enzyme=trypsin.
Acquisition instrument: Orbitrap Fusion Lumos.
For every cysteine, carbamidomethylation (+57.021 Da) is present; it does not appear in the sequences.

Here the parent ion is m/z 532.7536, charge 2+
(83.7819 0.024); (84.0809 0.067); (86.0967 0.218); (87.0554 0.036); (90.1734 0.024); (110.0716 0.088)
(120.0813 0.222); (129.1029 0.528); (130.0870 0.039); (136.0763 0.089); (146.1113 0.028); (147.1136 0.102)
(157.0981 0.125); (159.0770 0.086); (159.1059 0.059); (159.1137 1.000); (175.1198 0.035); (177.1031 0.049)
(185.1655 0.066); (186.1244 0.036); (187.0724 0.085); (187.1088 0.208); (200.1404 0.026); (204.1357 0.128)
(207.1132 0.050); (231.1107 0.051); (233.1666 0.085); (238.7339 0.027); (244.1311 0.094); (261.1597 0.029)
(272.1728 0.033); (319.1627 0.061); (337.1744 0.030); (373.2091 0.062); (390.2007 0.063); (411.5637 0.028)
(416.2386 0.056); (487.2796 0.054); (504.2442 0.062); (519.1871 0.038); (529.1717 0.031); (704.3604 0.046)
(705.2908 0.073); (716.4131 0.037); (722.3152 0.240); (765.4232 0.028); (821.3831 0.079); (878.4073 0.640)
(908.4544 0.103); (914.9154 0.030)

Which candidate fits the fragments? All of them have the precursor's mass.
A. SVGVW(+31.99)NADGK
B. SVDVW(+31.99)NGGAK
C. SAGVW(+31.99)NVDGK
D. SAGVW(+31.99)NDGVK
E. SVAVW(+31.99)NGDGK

A, namely SVGVW(+31.99)NADGK. Per candidate, the matched b and y ions number 10 for A, 3 for B, 4 for C, 2 for D and 5 for E.

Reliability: high
Ions assigned: y1 +K (147.1136) | y2 +G (204.1357) | y3 +D (319.1627) | y4 +A (390.2007) | y5 +N (504.2442) | y6 +W(+31.99) (722.3152) | y7 +V (821.3831) | y8 +G (878.4073) | b2 +SV (187.1088) | b3 +G (244.1311) | y1-H2O (129.1029) | y1-NH3 (130.0870) | y2-H2O (186.1244) | y6-NH3 (705.2908) | a2 (159.1137) | internal VG (157.0981) | internal AD-CO (159.0770) | internal AD (187.0724) | internal W(+31.99)NAD (519.1871) | imm. K-NH3 (84.0809) | imm. N (87.0554)